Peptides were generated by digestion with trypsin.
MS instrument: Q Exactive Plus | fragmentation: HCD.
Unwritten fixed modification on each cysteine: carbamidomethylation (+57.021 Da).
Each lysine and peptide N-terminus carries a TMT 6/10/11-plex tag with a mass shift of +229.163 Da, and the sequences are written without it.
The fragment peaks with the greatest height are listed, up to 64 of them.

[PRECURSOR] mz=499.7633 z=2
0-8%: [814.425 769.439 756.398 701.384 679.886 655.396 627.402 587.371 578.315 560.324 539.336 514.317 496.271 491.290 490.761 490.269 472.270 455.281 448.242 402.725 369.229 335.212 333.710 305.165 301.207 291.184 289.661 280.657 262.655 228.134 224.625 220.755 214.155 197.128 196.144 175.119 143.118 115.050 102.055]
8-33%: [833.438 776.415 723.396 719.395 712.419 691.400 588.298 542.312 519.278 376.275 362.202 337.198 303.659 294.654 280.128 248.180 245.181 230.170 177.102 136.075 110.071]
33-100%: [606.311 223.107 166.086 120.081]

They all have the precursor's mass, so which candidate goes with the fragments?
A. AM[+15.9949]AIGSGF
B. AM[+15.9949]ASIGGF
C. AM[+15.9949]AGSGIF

Option B: AM[+15.9949]ASIGGF.

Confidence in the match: 99%
Peak assignments:
m/z 166.086: y1+
m/z 120.081: imm(F)
m/z 606.311: b4+
m/z 223.107: y2+
m/z 230.170: tag ion
m/z 542.312: b4-CH4SO+
m/z 776.415: b6+
m/z 519.278: b3+
m/z 719.395: b5+
m/z 588.298: b4-H2O+
m/z 712.419: b6-CH4SO+
m/z 691.400: a5+
m/z 280.128: y3+
m/z 833.438: b7+
m/z 769.439: b7-CH4SO+
m/z 301.207: b1+
m/z 448.242: b2+
m/z 655.396: b5-CH4SO+
m/z 490.761: prec-H2O++
m/z 578.315: a4+
m/z 115.050: internal GG
m/z 701.384: b5-H2O+
m/z 455.281: b3-CH4SO+
m/z 228.134: internal IGG